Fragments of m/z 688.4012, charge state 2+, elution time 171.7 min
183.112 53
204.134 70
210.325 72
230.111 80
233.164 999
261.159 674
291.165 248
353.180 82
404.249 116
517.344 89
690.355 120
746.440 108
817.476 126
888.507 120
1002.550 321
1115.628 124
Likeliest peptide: IFLNAATQILSGK 99%
PTMs: none | Calculated monoisotopic mass: 1374.7871 Da | Mass error: +0.5 ppm | Matched intensity: 88% | Residues the ladder does not order: I1-F2, T7-I9, G12-K13
Fragment annotation:
204.134 → y(2)
291.165 → y(3)
404.249 → y(4)
746.440 → y(7)
817.476 → y(8)
888.507 → y(9)
1002.550 → y(10)
1115.628 → y(11)
261.159 → b(2)
233.164 → a(2)
230.111 → int. TQ

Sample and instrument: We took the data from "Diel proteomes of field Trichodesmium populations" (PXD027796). Hand-picked colonies rinsed in filtered seawater, collected on 0.2 µm filters and flash frozen; SDS protein extraction, tube-gel trypsin digestion; 4 h C18 nanoLC gradient on a Q Exactive HF, MS1 m/z 380-1280, data-dependent acquisition. Sample conditions: organism: Trichodesmium; material: colonies of mixed morphology; setting: open ocean surface, subtropical Atlantic; extract: SDS protein extract, tryptic digest. The digest was prepared with trypsin. Instrument of acquisition: Q Exactive HF.